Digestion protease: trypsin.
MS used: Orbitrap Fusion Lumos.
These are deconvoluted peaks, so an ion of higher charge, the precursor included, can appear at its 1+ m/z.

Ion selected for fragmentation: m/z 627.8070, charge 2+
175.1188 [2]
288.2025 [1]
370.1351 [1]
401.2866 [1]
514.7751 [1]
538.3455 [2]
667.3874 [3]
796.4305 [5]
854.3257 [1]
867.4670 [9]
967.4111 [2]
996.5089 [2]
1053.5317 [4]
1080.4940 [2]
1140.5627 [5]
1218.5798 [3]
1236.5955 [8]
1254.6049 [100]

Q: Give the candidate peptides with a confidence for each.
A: {"GGSGEAEEHLIR": "confident"}

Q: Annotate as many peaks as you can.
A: {"175.1188": "y1", "288.2025": "y2", "370.1351": "b5-H2O", "401.2866": "y3", "538.3455": "y4", "667.3874": "y5", "796.4305": "y6", "854.3257": "b9", "867.4670": "y7", "967.4111": "b10", "996.5089": "y8", "1053.5317": "y9", "1080.4940": "b11", "1140.5627": "y10", "1254.6049": "parent"}

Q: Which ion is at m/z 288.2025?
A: For m/z 288.2025, the assignment is y2: the last 2 residues (IR), charge 1+.

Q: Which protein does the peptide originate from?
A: Lymphocyte-specific protein 1 (Lsp1, P19973), residues 150 to 161.

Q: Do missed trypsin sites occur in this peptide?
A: No site was missed.

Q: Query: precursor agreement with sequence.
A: We calculate m/z 627.8073, so the error is -0.5 ppm.